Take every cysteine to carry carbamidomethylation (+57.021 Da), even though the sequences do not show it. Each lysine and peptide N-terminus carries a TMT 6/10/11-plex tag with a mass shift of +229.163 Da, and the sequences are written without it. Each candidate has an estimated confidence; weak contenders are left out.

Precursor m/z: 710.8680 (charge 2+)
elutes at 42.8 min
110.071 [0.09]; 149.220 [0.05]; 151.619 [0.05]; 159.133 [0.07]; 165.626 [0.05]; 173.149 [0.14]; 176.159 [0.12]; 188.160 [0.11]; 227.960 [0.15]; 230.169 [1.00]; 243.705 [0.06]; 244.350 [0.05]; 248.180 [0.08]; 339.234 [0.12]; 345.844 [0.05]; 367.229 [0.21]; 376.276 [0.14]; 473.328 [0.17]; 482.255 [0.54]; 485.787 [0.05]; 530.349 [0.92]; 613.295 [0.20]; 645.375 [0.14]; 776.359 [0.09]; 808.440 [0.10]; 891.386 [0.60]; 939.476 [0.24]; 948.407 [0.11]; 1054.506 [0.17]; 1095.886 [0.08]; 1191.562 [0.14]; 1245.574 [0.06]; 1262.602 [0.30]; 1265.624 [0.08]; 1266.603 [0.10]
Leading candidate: HDMYDGPK - almost certain
PTMs: only the fixed ones
Molecular formula: C57[13C]8H99N13[15N]2O18S
Organism: Drosophila melanogaster
Precursor neutral mass: 1419.721 Da
Stretches of unproven order: none
Peak labels: {"110.071": "Imm-H", "230.169": "whole tag", "339.234": "a_1+", "367.229": "b_1+", "376.276": "y_1+", "473.328": "y_2+", "482.255": "b_2+", "530.349": "y_3+", "613.295": "b_3+", "645.375": "y_4+", "776.359": "b_4+", "808.440": "y_5+", "891.386": "b_5+", "939.476": "y_6+", "948.407": "b_6+", "1054.506": "y_7+"}

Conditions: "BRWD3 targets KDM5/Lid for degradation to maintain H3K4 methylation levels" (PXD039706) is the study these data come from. Source species: Drosophila melanogaster. Enzyme: trypsin. The mass spectrometer used was Orbitrap Fusion, with HCD as the fragmentation method.